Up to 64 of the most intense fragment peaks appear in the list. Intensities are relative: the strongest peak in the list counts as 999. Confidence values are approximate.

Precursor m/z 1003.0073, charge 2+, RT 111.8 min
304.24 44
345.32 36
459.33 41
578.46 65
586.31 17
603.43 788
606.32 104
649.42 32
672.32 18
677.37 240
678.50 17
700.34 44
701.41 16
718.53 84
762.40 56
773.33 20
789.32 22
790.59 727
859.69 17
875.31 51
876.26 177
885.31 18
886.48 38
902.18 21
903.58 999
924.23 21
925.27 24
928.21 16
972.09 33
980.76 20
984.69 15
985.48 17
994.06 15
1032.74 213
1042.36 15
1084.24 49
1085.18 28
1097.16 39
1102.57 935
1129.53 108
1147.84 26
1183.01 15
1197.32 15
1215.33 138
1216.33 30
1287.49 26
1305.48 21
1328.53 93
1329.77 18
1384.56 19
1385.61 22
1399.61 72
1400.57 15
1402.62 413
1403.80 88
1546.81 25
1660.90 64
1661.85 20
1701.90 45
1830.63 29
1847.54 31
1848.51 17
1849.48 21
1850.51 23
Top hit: (tmt)-DNFALIPEGTN(deam)GIEER - 99%
Formula: C84[13C]4H138N21[15N]O31
Theoretical neutral mass: 2004.0003 Da
Precursor error: -0.1 ppm
Intensity explained: 85%
From protein: Dihydropyrimidinase-related protein 4 (DPYSL4, O14531)
Species: Homo sapiens
Precursor neutral mass: 2004.000 Da
Stretches of unproven order: P7-E8, G9-T10, G12-E14, E15-R16
Labelled peaks: 304.24 y_2, 345.32 b_1, 459.33 b_2, 578.46 a_3, 603.43 y_5, 606.32 b_3, 649.42 a_4, 677.37 b_4, 678.50 b_4 iso1, 718.53 y_6, 762.40 a_5, 790.59 b_5, 876.26 y_8, 886.48 b_6-NH3, 903.58 b_6, 1102.57 y_10, 1129.53 b_8, 1215.33 y_11, 1216.33 y_11 iso1, 1287.49 b_10, 1328.53 y_12, 1385.61 b_11-NH3, 1399.61 y_13, 1400.57 y_13 iso1, 1402.62 b_11, 1403.80 b_11 iso1, 1546.81 y_14, 1660.90 y_15, 1661.85 y_15 iso1, 1701.90 b_14

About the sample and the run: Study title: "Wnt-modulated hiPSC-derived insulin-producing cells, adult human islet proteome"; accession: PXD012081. The sample comes from Homo sapiens. Experimental condition: run type: fraction series; material: hiPSC-derived pancreatic endocrine cells and adult pancreatic islets (mixed in TMT pool); extract: basic pH reversed-phase peptide fraction. The digestion used trypsin. Instrument used: Orbitrap Fusion. Fragmentation used: CID. MS2 resolution: low (0.5 m/z tolerance).